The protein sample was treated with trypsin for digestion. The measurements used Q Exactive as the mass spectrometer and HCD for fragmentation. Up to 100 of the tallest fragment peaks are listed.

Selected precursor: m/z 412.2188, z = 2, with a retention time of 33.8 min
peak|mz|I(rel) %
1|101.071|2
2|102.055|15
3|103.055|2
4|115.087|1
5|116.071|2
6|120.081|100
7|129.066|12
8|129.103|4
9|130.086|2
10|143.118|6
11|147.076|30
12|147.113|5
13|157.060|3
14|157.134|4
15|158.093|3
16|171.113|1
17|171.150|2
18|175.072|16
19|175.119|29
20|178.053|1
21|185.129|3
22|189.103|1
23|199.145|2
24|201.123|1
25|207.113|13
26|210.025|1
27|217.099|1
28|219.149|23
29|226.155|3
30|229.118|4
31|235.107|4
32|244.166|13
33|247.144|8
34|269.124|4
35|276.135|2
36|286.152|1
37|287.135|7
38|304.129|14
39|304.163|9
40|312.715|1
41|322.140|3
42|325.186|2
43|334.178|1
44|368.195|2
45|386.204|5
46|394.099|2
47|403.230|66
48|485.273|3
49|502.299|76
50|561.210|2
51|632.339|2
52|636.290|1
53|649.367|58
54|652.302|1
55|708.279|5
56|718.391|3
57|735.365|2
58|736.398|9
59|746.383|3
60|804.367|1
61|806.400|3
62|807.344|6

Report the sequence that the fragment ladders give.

The precursor is at m/z 412.2188, its charge is 2+, and its neutral mass is 822.423 Da.

From a start of water plus a proton (19.018), the y ions read from the C-terminal end:
y1 175.119: +156.101 = R
y2 304.163: +129.044 = E
y3 403.230: +99.067 = V
y4 502.299: +99.069 = V
y5 649.367: +147.068 = F
y6 736.398: +87.031 = S
Gap from the last y ion to MH+: 87.03 = S

The b series is read from the N-terminus and starts from a proton (1.007):
b2 175.072: +174.065 = a mass that would fit S + S
b3 322.140: +147.068 = F

Matched peptide: SSFVVER. Calculated mass: 822.424 Da.

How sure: 0.99
Ion assignments:
120.08 → imm F
502.30 → y4
403.23 → y3
649.37 → y5
147.08 → a2
175.12 → y1
219.15 → internal FV-CO
175.07 → b2
102.06 → imm E
304.13 → b3-H2O
207.11 → internal SF-CO
736.40 → y6
304.16 → y2
247.14 → internal FV
287.14 → y2-NH3
386.20 → y3-NH3
235.11 → internal SF
229.12 → internal VE
322.14 → b3
718.39 → y6-H2O
157.06 → b2-H2O
158.09 → y1-NH3
485.27 → y4-NH3
171.15 → internal VV-CO
199.15 → internal VV
325.19 → y5 2+
632.34 → y5-NH3
217.10 → internal SF-H2O
286.15 → y2-H2O
201.12 → internal VE-CO
334.18 → internal SFV